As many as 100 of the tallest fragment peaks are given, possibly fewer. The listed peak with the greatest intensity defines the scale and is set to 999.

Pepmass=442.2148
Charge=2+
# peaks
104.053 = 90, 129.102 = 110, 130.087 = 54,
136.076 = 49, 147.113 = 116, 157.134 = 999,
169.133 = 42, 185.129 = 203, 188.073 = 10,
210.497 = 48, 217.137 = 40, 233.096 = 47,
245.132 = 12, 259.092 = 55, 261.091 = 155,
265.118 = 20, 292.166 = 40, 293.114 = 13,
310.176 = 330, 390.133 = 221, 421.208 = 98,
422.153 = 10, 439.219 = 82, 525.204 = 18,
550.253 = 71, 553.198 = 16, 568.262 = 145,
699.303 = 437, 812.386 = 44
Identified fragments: imm M = 104.05 | y1-H2O = 129.10 | y1-NH3 = 130.09 | imm Y = 136.08 | y1 = 147.11 | a2 = 157.13 | b2 = 185.13 | int LM-CO = 217.14 | int ME-CO = 233.10 | int LM = 245.13 | int EE = 259.09 | int ME = 261.09 | int EY-CO = 265.12 | y2-H2O = 292.17 | int EY = 293.11 | y2 = 310.18 | int MEE = 390.13 | y3-H2O = 421.21 | int EEY = 422.15 | y3 = 439.22 | y4-H2O = 550.25 | int MEEY = 553.20 | y4 = 568.26 | y5 = 699.30 | y6 = 812.39
Leading candidate: ALMEEYK - firm, 99%
Molecular formula: C39H62N8O13S
Error: -0.7 ppm
Share of listed intensity explained: 97%
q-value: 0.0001
Protein: Probable fructose-bisphosphate aldolase (fbaA, P13243)
Protein positions: 69-75
Species: Bacillus subtilis
Observed mass: 882.415 Da
Residues the ladder does not order: none

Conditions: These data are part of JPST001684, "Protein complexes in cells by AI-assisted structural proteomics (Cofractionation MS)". The sample comes from Bacillus subtilis subsp. subtilis str. 168. Conditions of this sample: strain: 168. The protease used was trypsin. What were the spectra measured on? Q Exactive.